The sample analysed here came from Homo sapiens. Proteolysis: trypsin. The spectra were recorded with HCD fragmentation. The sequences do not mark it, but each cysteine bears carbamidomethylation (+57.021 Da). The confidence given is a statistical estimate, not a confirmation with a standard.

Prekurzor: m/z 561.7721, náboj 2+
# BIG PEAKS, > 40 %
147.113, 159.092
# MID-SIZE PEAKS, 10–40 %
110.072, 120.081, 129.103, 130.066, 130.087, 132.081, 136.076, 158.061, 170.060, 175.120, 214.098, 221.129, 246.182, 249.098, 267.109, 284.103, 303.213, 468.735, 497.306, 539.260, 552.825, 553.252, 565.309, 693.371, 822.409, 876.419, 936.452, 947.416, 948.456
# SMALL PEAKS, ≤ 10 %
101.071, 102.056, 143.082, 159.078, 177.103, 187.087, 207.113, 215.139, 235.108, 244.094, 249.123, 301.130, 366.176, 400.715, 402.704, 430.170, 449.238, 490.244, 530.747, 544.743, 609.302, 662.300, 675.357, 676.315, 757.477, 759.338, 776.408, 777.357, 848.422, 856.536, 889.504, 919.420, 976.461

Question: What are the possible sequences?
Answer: WNEQFDRK
Certainty: high, 99%
Runners-up: -

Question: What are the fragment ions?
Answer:
W immonium: 159.092
y1: 147.113
precursor-NH3²⁺: 553.252
y7: 936.452
y1-H2O: 129.103
y6: 822.409
y1-NH3: 130.087
b2-NH3: 284.103
y5: 693.371
F immonium: 120.081
y2: 303.213
y4: 565.309
y7²⁺: 468.735
b2: 301.130
E immonium: 102.056
internal NE: 244.094
b3: 430.170
Q immonium: 101.071
y5-H2O: 675.357
y6-H2O²⁺: 402.704
y7-NH3: 919.420

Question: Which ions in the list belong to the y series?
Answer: y1, y2, y4, y5, y6 and y7.